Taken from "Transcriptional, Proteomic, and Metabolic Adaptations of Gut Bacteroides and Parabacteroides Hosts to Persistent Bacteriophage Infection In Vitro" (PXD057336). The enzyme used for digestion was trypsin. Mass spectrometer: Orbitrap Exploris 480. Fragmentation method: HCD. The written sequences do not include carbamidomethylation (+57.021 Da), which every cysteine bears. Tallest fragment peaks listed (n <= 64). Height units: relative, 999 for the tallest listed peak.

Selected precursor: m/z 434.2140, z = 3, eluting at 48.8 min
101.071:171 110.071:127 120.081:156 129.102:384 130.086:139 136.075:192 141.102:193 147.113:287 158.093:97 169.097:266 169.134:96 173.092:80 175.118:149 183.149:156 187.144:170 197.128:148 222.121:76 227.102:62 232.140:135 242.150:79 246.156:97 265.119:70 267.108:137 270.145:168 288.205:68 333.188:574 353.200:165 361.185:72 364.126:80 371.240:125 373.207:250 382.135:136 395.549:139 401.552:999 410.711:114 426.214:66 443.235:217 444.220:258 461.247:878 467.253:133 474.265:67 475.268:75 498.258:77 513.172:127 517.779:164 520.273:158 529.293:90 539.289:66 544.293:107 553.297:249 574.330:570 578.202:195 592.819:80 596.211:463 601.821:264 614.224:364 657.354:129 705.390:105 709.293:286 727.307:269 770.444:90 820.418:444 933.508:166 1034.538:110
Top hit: EHDMTILQTGR (prob. 0.99)
Chemical formula: C53H89N17O19S; Calculated monoisotopic mass: 1299.6241 Da; Precursor mass error: -3.0 ppm; Explained intensity: 43%; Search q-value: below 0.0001; Stretches of unproven order: E1-H2
Fragment assignments: 461.247 is y(4), 333.188 is y(3), 574.330 is y(5), 596.211 is b(5)-H2O, 614.224 is b(5), 709.293 is b(6)-H2O, 727.307 is b(6), 444.220 is y(4)-NH3, 443.235 is y(4)-H2O, 101.071 is immonium Q, 175.118 is y(1), 267.108 is b(2), 382.135 is b(3), 232.140 is y(2), 513.172 is b(4), 110.071 is immonium H, 1034.538 is y(9), 158.093 is y(1)-NH3, 770.444 is y(7)-H2O, 364.126 is b(3)-H2O, 242.150 is internal-LQ, 222.121 is y(4)-H2O(2+)